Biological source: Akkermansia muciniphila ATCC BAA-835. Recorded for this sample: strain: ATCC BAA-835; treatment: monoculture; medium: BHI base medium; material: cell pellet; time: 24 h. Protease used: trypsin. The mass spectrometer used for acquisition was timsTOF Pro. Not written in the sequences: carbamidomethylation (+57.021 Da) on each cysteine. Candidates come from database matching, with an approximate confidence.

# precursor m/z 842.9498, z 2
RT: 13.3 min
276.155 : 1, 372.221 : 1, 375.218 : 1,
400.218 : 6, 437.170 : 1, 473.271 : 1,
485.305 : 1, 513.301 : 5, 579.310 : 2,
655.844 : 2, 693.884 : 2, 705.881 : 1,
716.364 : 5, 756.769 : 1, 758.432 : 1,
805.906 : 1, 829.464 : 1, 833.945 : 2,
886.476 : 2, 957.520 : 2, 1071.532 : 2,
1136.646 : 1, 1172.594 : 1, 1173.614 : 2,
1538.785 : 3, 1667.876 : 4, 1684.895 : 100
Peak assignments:
y2	276.155
a4	372.221
y3	375.218
b4	400.218
a5	485.305
b5	513.301
y5	579.310
b13^2+	655.844
y6	716.364
y7	829.464
p-18^2+	833.945
y8	886.476
y9	957.520
y11	1172.594
b15	1538.785
p	1684.895
Peptide candidates:
1) GDKVITNAGLHGFVEK (very high)
Modifications: none
Calculated mass: 1683.8944 Da
Error: -5.6 ppm
Explained intensity: 89%
Bonds covered: 10 of 15
Protein match: Sec translocon accessory complex subunit YajC (Amuc_0275, B2UMR1)
Protein positions: 67-82
Precursor neutral mass: 1683.885 Da